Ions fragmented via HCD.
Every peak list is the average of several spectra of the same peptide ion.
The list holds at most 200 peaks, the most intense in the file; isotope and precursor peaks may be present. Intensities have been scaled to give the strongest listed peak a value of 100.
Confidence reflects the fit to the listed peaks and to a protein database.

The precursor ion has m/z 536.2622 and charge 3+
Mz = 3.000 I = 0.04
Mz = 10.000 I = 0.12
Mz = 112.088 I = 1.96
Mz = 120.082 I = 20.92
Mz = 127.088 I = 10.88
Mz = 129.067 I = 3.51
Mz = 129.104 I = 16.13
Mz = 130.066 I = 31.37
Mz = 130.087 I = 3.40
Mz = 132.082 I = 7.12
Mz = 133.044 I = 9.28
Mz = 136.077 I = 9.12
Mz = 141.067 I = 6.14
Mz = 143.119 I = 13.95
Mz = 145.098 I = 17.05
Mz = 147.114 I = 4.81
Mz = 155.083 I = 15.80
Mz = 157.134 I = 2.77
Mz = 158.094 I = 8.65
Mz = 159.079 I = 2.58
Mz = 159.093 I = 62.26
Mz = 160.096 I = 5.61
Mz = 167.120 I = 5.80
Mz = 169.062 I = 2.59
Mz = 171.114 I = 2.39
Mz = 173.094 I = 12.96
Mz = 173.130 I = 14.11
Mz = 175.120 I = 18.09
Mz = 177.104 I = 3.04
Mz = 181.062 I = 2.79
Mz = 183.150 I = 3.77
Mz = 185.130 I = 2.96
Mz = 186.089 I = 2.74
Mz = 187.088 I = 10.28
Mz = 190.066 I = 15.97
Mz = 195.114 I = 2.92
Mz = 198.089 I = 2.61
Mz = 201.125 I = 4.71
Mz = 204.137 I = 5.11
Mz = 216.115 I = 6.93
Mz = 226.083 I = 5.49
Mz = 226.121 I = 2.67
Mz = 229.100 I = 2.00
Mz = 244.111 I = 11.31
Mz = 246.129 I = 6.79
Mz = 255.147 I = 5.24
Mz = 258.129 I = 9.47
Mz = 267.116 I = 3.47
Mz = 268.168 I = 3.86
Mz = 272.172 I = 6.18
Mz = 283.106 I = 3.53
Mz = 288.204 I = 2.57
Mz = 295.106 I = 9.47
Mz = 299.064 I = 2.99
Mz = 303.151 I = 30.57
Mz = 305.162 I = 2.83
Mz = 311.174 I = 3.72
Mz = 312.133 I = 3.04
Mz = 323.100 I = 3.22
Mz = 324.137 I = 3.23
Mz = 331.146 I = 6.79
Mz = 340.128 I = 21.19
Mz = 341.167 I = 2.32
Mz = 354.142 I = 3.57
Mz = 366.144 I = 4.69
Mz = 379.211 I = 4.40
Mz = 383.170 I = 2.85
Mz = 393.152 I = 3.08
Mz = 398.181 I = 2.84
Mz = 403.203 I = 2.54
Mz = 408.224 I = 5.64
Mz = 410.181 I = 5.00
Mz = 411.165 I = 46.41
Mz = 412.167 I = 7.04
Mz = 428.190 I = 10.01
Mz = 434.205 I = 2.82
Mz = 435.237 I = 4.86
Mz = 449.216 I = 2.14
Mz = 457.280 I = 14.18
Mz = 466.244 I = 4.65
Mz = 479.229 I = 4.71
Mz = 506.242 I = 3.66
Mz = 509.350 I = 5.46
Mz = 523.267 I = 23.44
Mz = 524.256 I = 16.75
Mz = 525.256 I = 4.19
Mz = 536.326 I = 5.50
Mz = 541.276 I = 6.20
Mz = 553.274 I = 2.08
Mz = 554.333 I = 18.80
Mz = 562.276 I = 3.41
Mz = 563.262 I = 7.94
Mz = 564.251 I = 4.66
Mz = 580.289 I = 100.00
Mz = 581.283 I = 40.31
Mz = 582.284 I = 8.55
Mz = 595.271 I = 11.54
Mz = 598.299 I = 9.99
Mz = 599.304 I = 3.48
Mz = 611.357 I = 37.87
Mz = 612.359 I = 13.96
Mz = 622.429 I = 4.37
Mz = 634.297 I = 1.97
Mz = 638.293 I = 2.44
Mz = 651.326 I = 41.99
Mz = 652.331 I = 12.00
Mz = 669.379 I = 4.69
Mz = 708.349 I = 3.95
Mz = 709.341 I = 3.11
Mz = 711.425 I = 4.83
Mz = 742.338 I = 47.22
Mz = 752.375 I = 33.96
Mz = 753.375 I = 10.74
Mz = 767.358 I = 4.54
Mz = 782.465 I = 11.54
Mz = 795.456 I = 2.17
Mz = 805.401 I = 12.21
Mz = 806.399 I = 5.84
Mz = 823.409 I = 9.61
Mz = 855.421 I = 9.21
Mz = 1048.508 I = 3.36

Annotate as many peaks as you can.
175.120 y1, 379.211 y3, 466.244 y4, 523.267 y5, 580.289 y6, 651.326 y7, 752.375 y8, 823.409 y9, 186.089 b1, 428.190 b4, 541.276 b5, 598.299 b6, 855.421 b8, 305.162 y2-NH3, 449.216 y4-NH3, 506.242 y5-NH3, 562.276 y6-H2O, 563.262 y6-NH3, 634.297 y7-NH3, 805.401 y9-H2O, 403.203 y9-H2O^2, 1048.508 y11-H2O, 226.083 b2-NH3, 340.128 b3-NH3, 410.181 b4-H2O, 411.165 b4-NH3, 524.256 b5-NH3, 767.358 b7-NH3, 158.094 a1, 129.067 AG internal, 143.119 LG-CO internal, 145.098 AT-CO internal, 155.083 AT-H2O internal, 157.134 AL-CO internal, 171.114 LG internal, 173.094 AT internal, 185.130 AL internal, 216.115 GW-CO internal, 244.111 GW internal, 258.129 WA internal, 112.088 imm. R-NH3, 120.082 imm. F, 159.093 imm. W, 160.096 imm. W iso1, 412.167 b4-NH3 iso1, 525.256 b5-NH3 iso1, 581.283 y6 iso1, 582.284 y6 iso2, 599.304 b6 iso1, 652.331 y7 iso1, 753.375 y8 iso1, 806.399 y9-H2O iso1

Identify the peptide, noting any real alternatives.
[+57.0215]-QGNALGWATAGGSGFR
How sure: 99%
Other candidates: none